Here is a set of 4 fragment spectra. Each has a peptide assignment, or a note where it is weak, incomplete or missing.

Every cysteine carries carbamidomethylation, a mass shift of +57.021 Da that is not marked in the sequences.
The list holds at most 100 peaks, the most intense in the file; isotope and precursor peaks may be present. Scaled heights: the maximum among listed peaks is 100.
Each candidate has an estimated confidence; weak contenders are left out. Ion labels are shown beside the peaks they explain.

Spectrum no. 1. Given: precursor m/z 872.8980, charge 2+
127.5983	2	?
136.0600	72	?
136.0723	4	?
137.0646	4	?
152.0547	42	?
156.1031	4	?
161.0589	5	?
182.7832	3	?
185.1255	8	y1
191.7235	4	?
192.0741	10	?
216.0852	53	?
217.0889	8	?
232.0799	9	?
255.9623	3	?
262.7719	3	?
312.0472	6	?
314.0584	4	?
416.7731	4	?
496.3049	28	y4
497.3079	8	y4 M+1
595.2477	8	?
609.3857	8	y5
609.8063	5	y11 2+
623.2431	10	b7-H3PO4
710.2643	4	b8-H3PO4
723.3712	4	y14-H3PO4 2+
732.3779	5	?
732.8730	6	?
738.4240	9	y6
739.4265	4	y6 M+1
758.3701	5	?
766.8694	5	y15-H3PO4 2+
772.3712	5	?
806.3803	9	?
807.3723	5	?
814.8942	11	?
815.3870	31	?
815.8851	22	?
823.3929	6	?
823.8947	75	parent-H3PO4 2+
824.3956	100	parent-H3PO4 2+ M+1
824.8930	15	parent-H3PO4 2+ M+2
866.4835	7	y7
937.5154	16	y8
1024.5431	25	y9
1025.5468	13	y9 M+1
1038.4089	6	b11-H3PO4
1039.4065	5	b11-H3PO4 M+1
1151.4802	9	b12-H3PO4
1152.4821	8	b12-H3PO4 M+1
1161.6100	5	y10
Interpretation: NSTGS[Phospho]GHSAQELPTIR[Label:13C(6)15N(4)]
Probability: 50%
Other candidates: NS[Phospho]TGSGHSAQELPTIR[Label:13C(6)15N(4)] 30%; NST[Phospho]GSGHSAQELPTIR[Label:13C(6)15N(4)] 20%

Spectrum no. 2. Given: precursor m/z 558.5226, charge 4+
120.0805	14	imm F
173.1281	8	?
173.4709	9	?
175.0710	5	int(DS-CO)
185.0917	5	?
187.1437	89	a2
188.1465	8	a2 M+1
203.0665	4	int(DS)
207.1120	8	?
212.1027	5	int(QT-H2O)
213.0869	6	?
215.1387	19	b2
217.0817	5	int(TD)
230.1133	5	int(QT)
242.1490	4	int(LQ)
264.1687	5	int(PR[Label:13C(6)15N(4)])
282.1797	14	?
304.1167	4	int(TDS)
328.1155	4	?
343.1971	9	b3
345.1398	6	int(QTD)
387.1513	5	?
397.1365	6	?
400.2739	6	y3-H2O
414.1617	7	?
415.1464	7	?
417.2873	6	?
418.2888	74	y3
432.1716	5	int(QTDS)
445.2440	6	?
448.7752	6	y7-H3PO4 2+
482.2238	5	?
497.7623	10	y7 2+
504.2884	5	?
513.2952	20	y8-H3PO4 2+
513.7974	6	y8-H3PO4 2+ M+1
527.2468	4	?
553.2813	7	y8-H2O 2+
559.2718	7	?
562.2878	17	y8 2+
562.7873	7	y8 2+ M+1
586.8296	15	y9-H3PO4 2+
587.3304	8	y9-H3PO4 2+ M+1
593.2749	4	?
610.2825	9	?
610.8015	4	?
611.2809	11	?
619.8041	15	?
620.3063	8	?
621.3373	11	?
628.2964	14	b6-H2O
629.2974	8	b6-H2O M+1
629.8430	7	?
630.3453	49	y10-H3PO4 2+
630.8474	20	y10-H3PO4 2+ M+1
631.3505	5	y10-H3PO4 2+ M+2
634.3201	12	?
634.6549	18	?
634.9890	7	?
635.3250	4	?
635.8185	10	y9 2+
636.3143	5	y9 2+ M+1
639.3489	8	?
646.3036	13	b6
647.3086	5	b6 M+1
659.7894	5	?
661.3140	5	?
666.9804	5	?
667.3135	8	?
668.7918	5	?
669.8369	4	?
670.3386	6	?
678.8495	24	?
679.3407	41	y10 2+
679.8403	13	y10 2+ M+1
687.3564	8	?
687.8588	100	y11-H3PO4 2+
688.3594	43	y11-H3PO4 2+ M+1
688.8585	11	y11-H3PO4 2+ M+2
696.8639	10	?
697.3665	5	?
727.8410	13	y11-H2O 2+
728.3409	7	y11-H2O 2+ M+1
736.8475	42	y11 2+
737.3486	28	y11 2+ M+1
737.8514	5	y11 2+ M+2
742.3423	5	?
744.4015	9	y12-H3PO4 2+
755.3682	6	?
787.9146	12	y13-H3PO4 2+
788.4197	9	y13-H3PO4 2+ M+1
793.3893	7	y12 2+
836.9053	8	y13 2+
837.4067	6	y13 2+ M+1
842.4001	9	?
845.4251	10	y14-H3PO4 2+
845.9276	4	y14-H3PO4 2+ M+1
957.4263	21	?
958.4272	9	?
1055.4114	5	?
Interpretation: TLQTDSIDSFETQR[Label:13C(6)15N(4)]T[Phospho]PR[Label:13C(6)15N(4)]K[Label:13C(6)15N(2)]
Probability: 95%
Other candidates: TLQTDSIDSFET[Phospho]QR[Label:13C(6)15N(4)]TPR[Label:13C(6)15N(4)]K[Label:13C(6)15N(2)] 5%
Cleavages seen: 10 of 17 | Order not shown by the fragments: T1-L2, T4-D5, T12-T15, P16-K18

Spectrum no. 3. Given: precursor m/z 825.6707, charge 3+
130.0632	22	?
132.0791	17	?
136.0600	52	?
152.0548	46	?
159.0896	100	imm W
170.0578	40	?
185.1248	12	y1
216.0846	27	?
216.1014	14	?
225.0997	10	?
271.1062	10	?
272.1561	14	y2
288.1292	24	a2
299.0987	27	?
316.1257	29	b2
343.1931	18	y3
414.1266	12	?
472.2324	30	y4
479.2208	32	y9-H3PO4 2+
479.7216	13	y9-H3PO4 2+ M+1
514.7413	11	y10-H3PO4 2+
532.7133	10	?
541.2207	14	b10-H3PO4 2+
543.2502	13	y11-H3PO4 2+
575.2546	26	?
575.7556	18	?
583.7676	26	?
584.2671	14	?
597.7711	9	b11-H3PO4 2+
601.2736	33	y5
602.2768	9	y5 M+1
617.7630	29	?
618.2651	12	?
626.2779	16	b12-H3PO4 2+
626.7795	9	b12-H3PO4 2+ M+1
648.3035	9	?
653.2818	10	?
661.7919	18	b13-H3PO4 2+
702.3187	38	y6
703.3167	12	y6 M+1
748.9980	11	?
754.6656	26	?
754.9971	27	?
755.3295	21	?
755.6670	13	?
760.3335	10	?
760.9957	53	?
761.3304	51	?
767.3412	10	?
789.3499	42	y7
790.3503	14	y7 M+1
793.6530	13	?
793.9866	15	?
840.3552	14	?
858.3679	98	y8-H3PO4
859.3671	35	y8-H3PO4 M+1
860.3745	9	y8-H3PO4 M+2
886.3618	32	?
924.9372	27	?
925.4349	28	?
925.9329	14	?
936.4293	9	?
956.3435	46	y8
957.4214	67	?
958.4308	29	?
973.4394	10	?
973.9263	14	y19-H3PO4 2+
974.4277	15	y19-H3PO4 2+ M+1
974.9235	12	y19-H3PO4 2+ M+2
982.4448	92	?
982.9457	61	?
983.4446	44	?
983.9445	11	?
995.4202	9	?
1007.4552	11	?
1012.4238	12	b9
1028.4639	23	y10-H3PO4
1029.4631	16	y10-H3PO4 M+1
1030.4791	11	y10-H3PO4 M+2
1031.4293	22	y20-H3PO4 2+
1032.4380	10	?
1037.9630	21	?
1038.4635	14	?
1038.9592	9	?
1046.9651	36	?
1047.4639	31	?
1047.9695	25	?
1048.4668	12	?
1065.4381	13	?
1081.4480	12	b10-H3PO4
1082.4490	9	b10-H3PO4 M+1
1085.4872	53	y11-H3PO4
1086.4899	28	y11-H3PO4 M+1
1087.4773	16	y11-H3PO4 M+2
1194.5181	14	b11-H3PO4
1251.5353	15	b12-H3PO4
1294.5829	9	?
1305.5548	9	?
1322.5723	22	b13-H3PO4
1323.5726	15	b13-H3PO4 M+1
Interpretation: WEDGSR[Label:13C(6)15N(4)]DGVS[Phospho]LGAVS[Phospho]STEEASR[Label:13C(6)15N(4)]
Probability: 90%
Other candidates: WEDGSR[Label:13C(6)15N(4)]DGVS[Phospho]LGAVSS[Phospho]TEEASR[Label:13C(6)15N(4)] 10%
Cleavages seen: 10 of 21 | Order not shown by the fragments: W1-E2, D3-V9, S10-V14

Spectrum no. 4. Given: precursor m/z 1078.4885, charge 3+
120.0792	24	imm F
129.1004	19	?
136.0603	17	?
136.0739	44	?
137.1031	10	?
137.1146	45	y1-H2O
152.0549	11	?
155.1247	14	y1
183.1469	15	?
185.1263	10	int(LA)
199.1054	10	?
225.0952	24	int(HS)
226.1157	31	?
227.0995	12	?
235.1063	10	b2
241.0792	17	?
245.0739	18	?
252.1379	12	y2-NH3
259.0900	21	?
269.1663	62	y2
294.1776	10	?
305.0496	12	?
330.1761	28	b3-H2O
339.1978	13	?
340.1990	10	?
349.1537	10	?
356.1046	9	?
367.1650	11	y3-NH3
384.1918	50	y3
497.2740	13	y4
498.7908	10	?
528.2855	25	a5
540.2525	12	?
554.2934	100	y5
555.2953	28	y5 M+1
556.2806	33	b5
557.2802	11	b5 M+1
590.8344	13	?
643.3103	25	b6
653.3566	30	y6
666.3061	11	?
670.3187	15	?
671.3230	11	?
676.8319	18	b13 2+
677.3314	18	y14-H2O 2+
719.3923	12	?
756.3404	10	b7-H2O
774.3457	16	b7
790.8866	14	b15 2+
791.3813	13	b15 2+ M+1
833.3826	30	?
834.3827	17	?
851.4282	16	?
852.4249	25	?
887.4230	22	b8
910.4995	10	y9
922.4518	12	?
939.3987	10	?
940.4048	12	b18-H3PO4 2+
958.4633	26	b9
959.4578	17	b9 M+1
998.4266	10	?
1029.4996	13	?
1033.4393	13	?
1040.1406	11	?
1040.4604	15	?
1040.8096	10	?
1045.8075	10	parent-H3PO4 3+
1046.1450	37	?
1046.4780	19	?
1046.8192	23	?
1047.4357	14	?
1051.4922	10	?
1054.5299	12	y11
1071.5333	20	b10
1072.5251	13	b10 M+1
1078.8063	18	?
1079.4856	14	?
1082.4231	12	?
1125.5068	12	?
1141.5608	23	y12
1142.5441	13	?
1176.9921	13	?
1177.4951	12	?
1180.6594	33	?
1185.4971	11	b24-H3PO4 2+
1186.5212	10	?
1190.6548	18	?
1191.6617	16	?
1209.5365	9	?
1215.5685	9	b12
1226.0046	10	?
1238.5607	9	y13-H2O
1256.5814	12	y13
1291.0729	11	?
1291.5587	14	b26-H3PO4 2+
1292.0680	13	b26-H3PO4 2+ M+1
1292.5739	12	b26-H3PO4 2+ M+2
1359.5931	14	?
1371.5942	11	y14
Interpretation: FSLAHSMLAISGHLDS[Phospho]DDDSGSGSLVGIDNK[Label:13C(6)15N(2)]
Probability: 95%
Other candidates: none
Cleavages seen: 21 of 30 | Order not shown by the fragments: F1-S2, L3-H5, S11-G12, L14-D15, S16-D17, G21-S22, G23-L25

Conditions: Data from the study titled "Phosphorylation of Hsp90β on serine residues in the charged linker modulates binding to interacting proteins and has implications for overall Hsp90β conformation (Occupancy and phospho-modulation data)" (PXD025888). Organism of origin: Homo sapiens. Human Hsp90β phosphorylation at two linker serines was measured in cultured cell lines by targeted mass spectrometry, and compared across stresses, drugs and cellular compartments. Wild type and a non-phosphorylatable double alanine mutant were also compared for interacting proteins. The measurements were made on Orbitrap Fusion.